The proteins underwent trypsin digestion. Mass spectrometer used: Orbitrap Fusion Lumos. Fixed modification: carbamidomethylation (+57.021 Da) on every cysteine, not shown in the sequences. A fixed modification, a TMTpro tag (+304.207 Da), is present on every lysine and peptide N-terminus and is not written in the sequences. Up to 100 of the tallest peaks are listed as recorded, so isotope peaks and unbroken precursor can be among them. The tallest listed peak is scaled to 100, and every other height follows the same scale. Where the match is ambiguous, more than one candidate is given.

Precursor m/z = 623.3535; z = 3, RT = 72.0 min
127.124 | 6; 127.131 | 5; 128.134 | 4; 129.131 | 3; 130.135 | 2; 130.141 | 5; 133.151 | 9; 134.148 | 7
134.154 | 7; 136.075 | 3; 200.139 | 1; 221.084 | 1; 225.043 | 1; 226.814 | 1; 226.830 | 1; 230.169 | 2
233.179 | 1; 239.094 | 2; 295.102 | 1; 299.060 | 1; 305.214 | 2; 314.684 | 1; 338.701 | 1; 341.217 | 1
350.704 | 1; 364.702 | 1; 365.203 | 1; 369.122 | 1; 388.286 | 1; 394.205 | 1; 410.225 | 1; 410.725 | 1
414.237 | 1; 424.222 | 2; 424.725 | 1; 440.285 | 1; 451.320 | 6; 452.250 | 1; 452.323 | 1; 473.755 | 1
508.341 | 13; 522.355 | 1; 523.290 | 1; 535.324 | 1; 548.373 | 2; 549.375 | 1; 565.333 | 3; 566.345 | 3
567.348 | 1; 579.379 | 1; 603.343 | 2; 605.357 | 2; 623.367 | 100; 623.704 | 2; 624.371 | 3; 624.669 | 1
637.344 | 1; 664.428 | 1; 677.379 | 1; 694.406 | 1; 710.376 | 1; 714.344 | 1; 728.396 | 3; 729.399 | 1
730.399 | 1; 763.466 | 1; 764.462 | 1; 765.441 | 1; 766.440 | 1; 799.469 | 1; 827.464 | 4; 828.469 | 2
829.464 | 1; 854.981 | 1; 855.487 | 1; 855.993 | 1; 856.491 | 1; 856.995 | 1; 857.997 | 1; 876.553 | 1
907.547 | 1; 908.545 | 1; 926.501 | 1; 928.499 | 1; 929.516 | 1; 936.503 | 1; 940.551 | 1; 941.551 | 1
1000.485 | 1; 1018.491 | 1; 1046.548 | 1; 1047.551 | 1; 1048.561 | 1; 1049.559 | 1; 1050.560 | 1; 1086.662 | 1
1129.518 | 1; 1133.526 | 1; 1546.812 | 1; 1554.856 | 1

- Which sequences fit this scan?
  M(+15.99)LYVIYAQDK
Conf.: firm
Runners-up: none

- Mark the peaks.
  reporter (133.151) | reporter (134.148) | reporter (134.154) | y1 (451.320) | reporter (127.124) | reporter (130.141) | reporter (127.131) | b4 (827.464) | reporter (128.134) | immonium Y (136.075) | y2 (566.345) | b2 (565.333) | reporter (129.131) | b3 (728.396) | cleaved tag (305.214) | reporter (130.135) | b4 13C (828.469) | y3 (694.406) | b5 (940.551) | b4-CH4SO (763.466) | y4 (765.441) | b5 13C (941.551) | b1 (452.250) | y3-NH3 (677.379) | y3-H2O++ (338.701) | y5 (928.499) | y1 13C (452.323) | b3 13C (729.399) | y2 13C (567.348) | b5-CH4SO (876.553) | y4 13C (766.440) | a4 (799.469) | b3 13C2 (730.399)

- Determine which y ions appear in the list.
  y1, y2, y3, y4 and y5.

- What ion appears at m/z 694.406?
  The ion observed at m/z 694.406 is y3. It represents the last 3 residues (QDK), charge 1+.